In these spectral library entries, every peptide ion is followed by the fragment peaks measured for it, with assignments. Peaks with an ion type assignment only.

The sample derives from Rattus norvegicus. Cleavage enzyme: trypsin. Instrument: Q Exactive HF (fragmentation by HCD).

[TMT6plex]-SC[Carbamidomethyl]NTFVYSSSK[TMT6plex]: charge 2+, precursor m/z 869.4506
230.170 100 intact tag
289.207 8 a(1)
317.202 22 b(1)
376.277 37 y(1)
463.306 14 y(2)
477.233 11 b(2)
550.342 20 y(3)
591.276 17 b(3)
637.374 36 y(4)
664.329 9 a(4)
692.325 20 b(4)
800.438 56 y(5)
811.401 12 a(5)
839.388 42 b(5)
860.443 28 precursor-H2O^2
860.939 46 precursor-NH3^2
899.504 29 y(6)
938.464 49 b(6)
1046.566 20 y(7)
1101.533 25 b(7)
1147.622 14 y(8)
1188.552 12 b(8)
1261.656 7 y(9)
Assignment confidence: very strong, 99%

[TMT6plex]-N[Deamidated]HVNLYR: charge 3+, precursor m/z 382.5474
110.072 37 Imm-H
112.087 7 Imm-R-NH3
136.076 20 Imm-Y
158.093 14 y(1)-NH3
175.119 52 y(1)
214.118 6 VN internal
230.170 18 intact tag
241.632 25 b(2)^2
321.157 13 y(2)-NH3
338.182 18 y(2)
345.197 58 b(1)
348.186 11 b(4)^2
451.268 21 y(3)
454.262 32 a(2)
464.249 7 b(2)-H2O
482.257 100 b(2)
548.282 18 y(4)-NH3
565.311 72 y(4)
664.379 12 y(5)
Assignment confidence: very strong, 99%

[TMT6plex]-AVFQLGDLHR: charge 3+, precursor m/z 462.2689
101.072 32 Imm-Q
110.072 37 Imm-H
112.087 5 Imm-R-NH3
120.081 100 Imm-F
158.093 5 y(1)-NH3
175.119 37 y(1)
213.134 4 y(3)^2
230.171 34 intact tag
273.213 8 a(1)
276.136 4 FQ internal
295.151 5 y(2)-NH3
299.160 5 y(5)^2
301.209 17 b(1)
312.178 15 y(2)
372.281 8 a(2)
400.276 85 b(2)
425.263 36 y(3)
519.352 4 a(3)
522.279 5 y(4)-H2O
540.289 12 y(4)
547.345 63 b(3)
580.288 5 y(5)-NH3
597.311 65 y(5)
647.407 5 a(4)
675.406 36 b(4)
710.396 29 y(6)
821.425 8 y(7)-NH3
Assignment confidence: very strong, 99%

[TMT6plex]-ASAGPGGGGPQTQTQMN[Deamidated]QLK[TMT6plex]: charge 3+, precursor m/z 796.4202
101.071 9 Imm-Q
212.103 9 GPG internal
226.119 24 PQ internal
230.114 21 QT internal
230.170 14 intact tag
244.094 5 N[Deamidated]Q internal
283.140 8 GPQ internal
301.208 7 b(1)
309.157 9 PQT-H2O internal
313.152 7 SAGP internal
327.168 8 PQT internal
340.163 6 GGPQ internal
375.135 4 QMN[Deamidated] internal
376.276 56 y(1)
388.237 7 b(2)
432.250 5 y(5)^2
459.278 16 b(3)
489.361 54 y(2)
516.300 28 b(4)
600.391 8 y(3)-NH3
617.420 45 y(3)
670.372 18 b(6)
715.427 5 y(4)-NH3
727.396 24 b(7)
732.449 76 y(4)
784.416 38 b(8)
813.439 5 a(9)
841.438 100 b(9)
863.489 56 y(5)
991.550 18 y(6)
1038.554 4 a(11)
1066.552 34 b(11)
1092.595 28 y(7)
1167.596 13 b(12)
1203.637 6 y(8)-NH3
1220.659 6 y(8)
1295.658 7 b(13)
1321.701 5 y(9)
1396.712 5 b(14)
Assignment confidence: very strong, 98%